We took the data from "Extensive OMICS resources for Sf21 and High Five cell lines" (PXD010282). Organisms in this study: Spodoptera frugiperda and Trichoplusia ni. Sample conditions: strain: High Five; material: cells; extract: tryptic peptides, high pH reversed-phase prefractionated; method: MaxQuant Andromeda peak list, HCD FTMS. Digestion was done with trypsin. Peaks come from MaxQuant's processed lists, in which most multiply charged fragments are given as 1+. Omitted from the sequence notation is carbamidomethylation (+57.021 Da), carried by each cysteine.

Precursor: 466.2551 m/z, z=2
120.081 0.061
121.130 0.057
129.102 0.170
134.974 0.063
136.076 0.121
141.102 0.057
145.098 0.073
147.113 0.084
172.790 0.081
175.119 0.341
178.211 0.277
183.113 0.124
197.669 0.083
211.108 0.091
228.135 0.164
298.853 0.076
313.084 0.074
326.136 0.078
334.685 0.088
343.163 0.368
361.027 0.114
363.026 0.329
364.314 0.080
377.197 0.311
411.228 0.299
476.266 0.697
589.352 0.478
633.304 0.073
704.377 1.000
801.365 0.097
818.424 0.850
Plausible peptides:
1) LNDLVMAR [almost certain, 99%]
PTMs: none; Chemical formula: C39H70N12O12S; Calculated monoisotopic mass: 930.4957 Da; Error: -0.0 ppm; Matched intensity: 64%; Bond coverage: 6 of 7; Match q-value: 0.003; Protein's organism: Trichoplusia ni
Matched peaks: y1 (175.119) | b2-NH3 (211.108) | b2 (228.135) | b3-NH3 (326.136) | b3 (343.163) | y3 (377.197) | y4 (476.266) | y5 (589.352) | y6 (704.377) | y7 (818.424)